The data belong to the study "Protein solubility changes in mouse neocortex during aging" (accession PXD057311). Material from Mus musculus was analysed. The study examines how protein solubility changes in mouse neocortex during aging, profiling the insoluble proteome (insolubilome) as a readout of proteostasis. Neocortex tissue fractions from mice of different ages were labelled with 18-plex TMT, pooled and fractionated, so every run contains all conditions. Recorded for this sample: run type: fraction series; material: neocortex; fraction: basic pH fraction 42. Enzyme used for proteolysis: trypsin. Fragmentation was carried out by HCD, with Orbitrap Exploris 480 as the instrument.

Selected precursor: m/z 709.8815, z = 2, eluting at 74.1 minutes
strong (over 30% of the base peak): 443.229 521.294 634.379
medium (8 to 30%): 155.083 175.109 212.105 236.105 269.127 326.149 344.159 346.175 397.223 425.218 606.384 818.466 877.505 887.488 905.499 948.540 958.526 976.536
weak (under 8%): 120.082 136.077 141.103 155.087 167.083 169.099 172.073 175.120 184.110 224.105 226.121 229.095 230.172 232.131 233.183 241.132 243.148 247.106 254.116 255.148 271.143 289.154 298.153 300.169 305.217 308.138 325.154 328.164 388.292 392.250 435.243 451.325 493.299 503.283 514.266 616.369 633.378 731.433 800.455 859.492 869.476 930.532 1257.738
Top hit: [TMTpro]-SELPSSAPGGGGV, 0.99
Modifications: a TMTpro tag on the N-terminus; Monoisotopic mass: 1417.7374 Da; Mass error: +7.8 ppm; Intensity explained: 81%; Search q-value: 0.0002; Protein: FXYD domain-containing ion transport regulator 7 (Fxyd7, P59648); Residues: 68-80; Taxon: Mus musculus; Stretches of unproven order: G12-V13
Identified fragments:
175.109 → y2
232.131 → y3
289.154 → y4
346.175 → y5
443.229 → y6
514.266 → y7
392.250 → b1
521.294 → b2
634.379 → b3
731.433 → b4
818.466 → b5
905.499 → b6
976.536 → b7
271.143 → y4-H2O
503.283 → b2-H2O
616.369 → b3-H2O
800.455 → b5-H2O
887.488 → b6-H2O
958.526 → b7-H2O
493.299 → a2
606.384 → a3
877.505 → a6
948.540 → a7
141.103 → internal AP-CO
155.083 → internal PG
169.099 → internal AP
172.073 → internal GGG
212.105 → internal PGG
226.121 → internal APG
229.095 → internal GGGG
269.127 → internal PGGG
326.149 → internal PGGGG
305.217 → cleaved tag